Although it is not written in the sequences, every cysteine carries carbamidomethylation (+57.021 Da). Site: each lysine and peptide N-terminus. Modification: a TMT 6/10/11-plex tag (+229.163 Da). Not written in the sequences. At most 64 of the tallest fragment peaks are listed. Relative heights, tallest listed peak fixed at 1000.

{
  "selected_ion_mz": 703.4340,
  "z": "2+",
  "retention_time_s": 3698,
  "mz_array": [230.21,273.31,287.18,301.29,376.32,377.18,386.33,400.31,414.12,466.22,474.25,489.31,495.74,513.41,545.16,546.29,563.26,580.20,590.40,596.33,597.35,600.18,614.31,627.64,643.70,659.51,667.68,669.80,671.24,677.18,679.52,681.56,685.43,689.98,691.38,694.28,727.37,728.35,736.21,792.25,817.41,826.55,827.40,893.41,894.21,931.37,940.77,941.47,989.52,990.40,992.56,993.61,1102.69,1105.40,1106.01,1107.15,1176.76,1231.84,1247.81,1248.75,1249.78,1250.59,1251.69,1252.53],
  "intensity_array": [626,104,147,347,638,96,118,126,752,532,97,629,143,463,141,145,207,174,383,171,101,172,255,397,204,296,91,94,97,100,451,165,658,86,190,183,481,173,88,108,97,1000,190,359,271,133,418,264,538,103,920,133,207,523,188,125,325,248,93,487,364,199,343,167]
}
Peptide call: AIVTLVYLER (high, 99%)
Chemical formula: C63[13C]4H113N14[15N]O17; Calculated monoisotopic mass: 1404.8543 Da; Precursor error: -0.6 ppm; Bonds covered: 9 of 9; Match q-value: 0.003; Precursor neutral mass: 1404.853 Da; Termini: one end was not made by the enzyme; Residues whose order the peaks leave open: none
Fragment matches: b6 (826.55); y8 (992.56); b2 (414.12); b7 (989.52); y9 (1105.40); b5 (727.37); b3 (513.41); y5 (679.52); y7 (893.41); b1 (301.29); b4 (614.31); b9 (1231.84); y4-NH3 (563.26); b8 (1102.69); b6 13C (827.40); parent-H2O^2 (694.28); y4 (580.20); b5 13C (728.35); b4-H2O (596.33); y2-NH3 (287.18); y8 13C (993.61); a2 (386.33); y6 (792.25); a1 (273.31); b7 13C (990.40)

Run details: Species of origin: Homo sapiens. Sample details: material: cells (streptavidin-enriched proximity-labeled proteins); genotype: doxycycline-inducible AT1R-APEX overexpression; extract: biotin-streptavidin enrichment; method: TMT multiplexed labeling, Orbitrap. The digesting enzyme was trypsin. Fragmentation mode: CID. The fragment scans are low resolution (about ±0.5 m/z).